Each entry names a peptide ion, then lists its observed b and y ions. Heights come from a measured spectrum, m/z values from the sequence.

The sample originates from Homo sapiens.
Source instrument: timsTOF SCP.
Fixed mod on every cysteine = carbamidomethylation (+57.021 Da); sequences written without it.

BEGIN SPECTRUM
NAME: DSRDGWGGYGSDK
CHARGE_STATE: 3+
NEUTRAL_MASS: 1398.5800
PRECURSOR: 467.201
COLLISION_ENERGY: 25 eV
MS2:
285.132 [66] y5++
349.172 [50] y3
406.193 [100] y4
474.194 [25] b4
531.216 [54] b5
569.257 [44] y5
599.268 [74] y11++
626.278 [39] y6
642.784 [54] y12++
683.299 [46] y7
717.295 [37] b6
831.338 [41] b8
926.400 [41] y9
END SPECTRUM

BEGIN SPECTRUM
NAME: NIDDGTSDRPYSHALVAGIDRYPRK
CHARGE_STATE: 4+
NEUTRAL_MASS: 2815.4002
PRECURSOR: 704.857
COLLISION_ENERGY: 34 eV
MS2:
228.134 [54] b2
343.161 [43] b3
360.219 [100] y5++
400.267 [21] y3
458.188 [32] b4
515.210 [36] b5
538.304 [45] y9++
587.838 [31] y10++
644.380 [47] y11++
679.899 [52] y12++
703.289 [12] b7
729.816 [48] b13++
748.428 [34] y13++
821.876 [10] b15++
834.458 [30] y6
991.982 [47] b19++
1075.601 [31] y9
END SPECTRUM

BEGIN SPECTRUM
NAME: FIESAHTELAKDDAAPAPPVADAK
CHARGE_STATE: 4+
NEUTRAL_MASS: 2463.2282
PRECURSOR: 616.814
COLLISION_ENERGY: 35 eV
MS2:
261.160 [68] b2
349.198 [55] y7++
600.335 [58] y6
671.836 [100] b12++
697.388 [50] y7
768.425 [34] y8
END SPECTRUM

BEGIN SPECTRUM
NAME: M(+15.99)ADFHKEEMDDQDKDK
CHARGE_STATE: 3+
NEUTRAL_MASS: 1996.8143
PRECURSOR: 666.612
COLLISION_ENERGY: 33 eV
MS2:
432.191 [57] y7++
481.175 [41] b4
505.262 [64] y4
568.231 [92] b9++
625.744 [100] b10++
748.347 [38] y6
832.865 [62] y13++
863.374 [62] y7
868.848 [98] b14++
890.378 [59] y14++
994.415 [42] y8
1004.414 [63] b8
END SPECTRUM

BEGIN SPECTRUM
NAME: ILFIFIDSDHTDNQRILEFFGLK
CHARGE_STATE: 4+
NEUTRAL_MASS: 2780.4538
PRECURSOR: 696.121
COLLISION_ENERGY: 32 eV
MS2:
374.244 [96] b3
611.355 [84] y5
766.375 [95] b13++
790.925 [100] y13++
1017.998 [74] y17++
1074.540 [47] y18++
1148.074 [99] y19++
1659.801 [9] b14
END SPECTRUM

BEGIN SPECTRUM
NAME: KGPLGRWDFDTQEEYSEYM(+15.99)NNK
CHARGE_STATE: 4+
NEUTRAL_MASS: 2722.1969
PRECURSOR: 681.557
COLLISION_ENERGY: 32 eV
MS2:
343.152 [81] y5++
375.199 [65] y3
522.234 [37] y4
586.796 [54] b10++
637.320 [54] b11++
685.297 [93] y5
814.340 [49] y6
830.392 [100] b14++
901.372 [31] y7
1322.521 [26] y10
END SPECTRUM

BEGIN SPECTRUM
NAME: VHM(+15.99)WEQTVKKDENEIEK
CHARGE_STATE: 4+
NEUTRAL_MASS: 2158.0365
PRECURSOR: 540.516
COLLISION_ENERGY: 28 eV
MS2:
276.155 [100] y2
389.239 [69] y3
566.796 [61] y9++
570.249 [39] b4
616.330 [63] y10++
666.854 [67] y11++
699.292 [61] b5
730.883 [53] y12++
795.404 [65] y13++
885.909 [60] b14++
1004.490 [50] y8
END SPECTRUM

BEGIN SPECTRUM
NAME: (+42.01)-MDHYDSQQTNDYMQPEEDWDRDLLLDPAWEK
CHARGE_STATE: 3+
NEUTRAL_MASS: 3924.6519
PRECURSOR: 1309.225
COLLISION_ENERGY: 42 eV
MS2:
589.208 [84] b4
630.325 [65] y5
858.436 [100] y7
1064.005 [67] y17++
1148.431 [20] b9
END SPECTRUM

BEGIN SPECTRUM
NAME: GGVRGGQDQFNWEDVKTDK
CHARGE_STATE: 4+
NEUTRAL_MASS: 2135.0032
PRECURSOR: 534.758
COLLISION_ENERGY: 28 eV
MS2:
262.140 [41] y2
295.679 [69] y5++
364.178 [83] b8++
370.220 [12] b4
427.241 [47] b5
484.263 [49] b6
491.282 [71] y4
510.753 [54] y8++
558.763 [42] b11++
567.775 [100] y9++
590.351 [47] y5
612.321 [59] b7
641.309 [56] y10++
705.378 [25] y6
727.348 [41] b8
762.852 [64] y12++
834.420 [48] y7
855.392 [5] y14++
855.407 [42] b9
1020.500 [42] y8
1116.518 [45] b11
END SPECTRUM

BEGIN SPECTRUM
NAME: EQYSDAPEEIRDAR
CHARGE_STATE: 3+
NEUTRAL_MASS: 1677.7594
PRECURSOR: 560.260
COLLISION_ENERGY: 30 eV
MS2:
246.156 [55] y2
258.108 [47] b2
421.172 [31] b3
493.257 [62] y8++
528.775 [84] y9++
586.289 [42] y10++
629.805 [61] y11++
711.336 [100] y12++
775.366 [60] y13++
END SPECTRUM

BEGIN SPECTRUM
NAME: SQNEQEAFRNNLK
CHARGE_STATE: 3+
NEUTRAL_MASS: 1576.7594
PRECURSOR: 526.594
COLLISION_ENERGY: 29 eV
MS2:
330.141 [59] b3
374.240 [34] y3
459.183 [67] b4
488.283 [58] y4
496.270 [65] y8++
560.299 [100] y9++
624.820 [60] y10++
644.384 [38] y5
681.842 [78] y11++
745.871 [74] y12++
791.452 [72] y6
862.489 [17] y7
991.532 [70] y8
1119.591 [30] y9
END SPECTRUM